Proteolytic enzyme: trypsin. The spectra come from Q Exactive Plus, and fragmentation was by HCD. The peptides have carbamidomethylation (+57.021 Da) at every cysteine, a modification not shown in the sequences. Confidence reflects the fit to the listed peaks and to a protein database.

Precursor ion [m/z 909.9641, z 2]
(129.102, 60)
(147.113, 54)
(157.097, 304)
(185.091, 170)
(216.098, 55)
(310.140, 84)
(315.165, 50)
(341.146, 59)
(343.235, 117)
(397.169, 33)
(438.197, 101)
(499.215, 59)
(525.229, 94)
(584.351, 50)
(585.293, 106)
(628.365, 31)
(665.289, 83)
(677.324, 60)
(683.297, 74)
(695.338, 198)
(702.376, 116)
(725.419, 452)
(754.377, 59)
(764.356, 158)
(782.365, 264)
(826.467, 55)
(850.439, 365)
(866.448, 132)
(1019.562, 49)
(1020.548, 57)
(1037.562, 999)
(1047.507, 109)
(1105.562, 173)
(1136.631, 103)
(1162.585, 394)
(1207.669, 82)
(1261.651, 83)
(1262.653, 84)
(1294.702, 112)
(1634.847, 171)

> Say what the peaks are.
y1 +K at 147.113; y3 +PV at 343.235; y6 +PST at 628.365; y7 +P at 725.419; y8 +T at 826.467; y10 +PN at 1037.562; y11 +V at 1136.631; y12 +A at 1207.669; y13 +S at 1294.702; y16 +PDQ at 1634.847; y17++ +P at 866.448; b2 +SP at 185.091; b4 +PD at 397.169; b5 +Q at 525.229; b7 +SA at 683.297; b8 +V at 782.365; y1-H2O at 129.102; y10-H2O at 1019.562; b7-H2O at 665.289; b8-H2O at 764.356; a2 at 157.097; a8 at 754.377; int(QS) at 216.098; int(PPD) at 310.140; int(PDQ) at 341.146; int(PPDQ) at 438.197; int(PDQSA) at 499.215

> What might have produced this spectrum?
SPPDQSAVPNTPPSTPVK
Match confidence: almost certain, 99%

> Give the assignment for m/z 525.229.
Peak m/z 525.229 -> b5: the first 5 residues (SPPDQ), charge 1+.

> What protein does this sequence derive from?
Alpha-adducin (Add1, Q9QYC0), residues 600 to 617.

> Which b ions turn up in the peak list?
b2, b4, b5, b7 and b8.